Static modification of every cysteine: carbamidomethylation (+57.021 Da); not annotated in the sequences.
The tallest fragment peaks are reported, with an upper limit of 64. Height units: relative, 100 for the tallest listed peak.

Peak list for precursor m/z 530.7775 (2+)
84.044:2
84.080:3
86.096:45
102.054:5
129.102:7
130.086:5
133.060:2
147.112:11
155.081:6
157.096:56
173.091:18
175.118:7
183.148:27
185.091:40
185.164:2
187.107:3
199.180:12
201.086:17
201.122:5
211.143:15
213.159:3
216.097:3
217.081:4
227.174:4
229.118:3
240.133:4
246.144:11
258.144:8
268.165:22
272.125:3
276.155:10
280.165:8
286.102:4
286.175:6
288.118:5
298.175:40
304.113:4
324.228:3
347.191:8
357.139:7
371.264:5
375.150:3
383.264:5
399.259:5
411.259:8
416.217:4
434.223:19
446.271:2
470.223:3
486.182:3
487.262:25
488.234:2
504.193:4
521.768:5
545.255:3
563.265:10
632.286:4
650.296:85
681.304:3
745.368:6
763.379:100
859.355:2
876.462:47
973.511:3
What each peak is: {"147.112": "y1 +K", "276.155": "y2 +E", "347.191": "y3 +A", "434.223": "y4 +S", "563.265": "y5 +E", "650.296": "y6 +S", "763.379": "y7 +I", "876.462": "y8 +I", "973.511": "y9 +P", "487.262": "y9^2", "185.091": "b2 +SP", "298.175": "b3 +I", "411.259": "b4 +I", "129.102": "y1-18", "130.086": "y1-17", "258.144": "y2-18", "416.217": "y4-18", "545.255": "y5-18", "632.286": "y6-18", "745.368": "y7-18", "280.165": "b3-18", "157.096": "a2", "383.264": "a4", "521.768": "p-18^2", "173.091": "internal AE-28", "183.148": "internal PI-28", "199.180": "internal II-28", "201.086": "internal AE", "201.122": "internal IS", "211.143": "internal PI", "217.081": "internal SE", "227.174": "internal II", "286.102": "internal SES-18", "288.118": "internal ESA", "304.113": "internal SES", "324.228": "internal PII", "375.150": "internal SESA", "84.044": "E-18 immonium", "84.080": "K-17 immonium", "86.096": "L/I immonium", "102.054": "E immonium"}
Interpretation: SPIISESAEK (prob. 99%)
Formula: C45H77N11O18; Theoretical neutral mass: 1059.5448 Da; Mass error: -4.1 ppm; Intensity explained: 86%; Order not shown by the fragments: none

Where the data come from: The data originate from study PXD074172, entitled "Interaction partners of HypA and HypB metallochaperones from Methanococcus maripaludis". Sample source (organism): Methanococcus maripaludis. Experimental condition: material: Strep-Tactin affinity-purified protein complexes. The proteins had been digested by trypsin. Spectrometer: Orbitrap Fusion Lumos.